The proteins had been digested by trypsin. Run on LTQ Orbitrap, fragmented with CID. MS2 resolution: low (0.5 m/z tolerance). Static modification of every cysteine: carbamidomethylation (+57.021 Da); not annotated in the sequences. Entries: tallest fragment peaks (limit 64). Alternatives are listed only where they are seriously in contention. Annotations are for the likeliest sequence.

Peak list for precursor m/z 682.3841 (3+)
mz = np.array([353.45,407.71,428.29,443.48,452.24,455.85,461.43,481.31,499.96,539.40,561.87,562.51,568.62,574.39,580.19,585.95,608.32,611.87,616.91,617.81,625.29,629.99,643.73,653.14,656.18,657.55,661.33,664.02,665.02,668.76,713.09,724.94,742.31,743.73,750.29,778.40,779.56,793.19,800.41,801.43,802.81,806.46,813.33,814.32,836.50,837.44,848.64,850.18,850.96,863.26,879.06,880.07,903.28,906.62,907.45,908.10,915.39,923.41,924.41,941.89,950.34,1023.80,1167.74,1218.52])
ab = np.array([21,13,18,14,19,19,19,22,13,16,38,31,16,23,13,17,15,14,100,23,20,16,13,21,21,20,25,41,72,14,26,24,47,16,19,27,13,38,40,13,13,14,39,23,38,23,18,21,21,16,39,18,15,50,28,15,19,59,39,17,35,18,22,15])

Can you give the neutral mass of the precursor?
2044.130 Da [(m/z − 1.00728) × 3].

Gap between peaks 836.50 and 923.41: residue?
Gap of 86.91 observed, consistent with residue mass 87.03 for serine (S).

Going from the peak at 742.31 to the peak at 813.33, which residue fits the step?
For a gap of 71.02, the match is alanine (A), with residue mass 71.04.

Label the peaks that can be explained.
b4 428.29, b9^2 455.85, b11^2 561.87, y10^2 568.62, y5 574.39, y11^2 616.91, b6-18 625.29, b7 742.31, b15^2 793.19, b8 813.33, b8 isotope 814.32, y7 836.50, y7 isotope 837.44, b16^2 or y16-18^2 850.18, y17^2 915.39, y8 923.41, y8 isotope 924.41, b18^2 950.34

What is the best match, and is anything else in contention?
SQIVTNVAPLVSFDINTVK
Probability correct: 99%

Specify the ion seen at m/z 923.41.
At m/z 923.41: y8, corresponding to the last 8 residues (SFDINTVK), charge 1+.

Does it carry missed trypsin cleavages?
Count: 0.

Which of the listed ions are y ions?
y5, y7, y8, y10, y11 and y17.

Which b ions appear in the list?
b4, b7, b8, b9, b11, b15 and b18.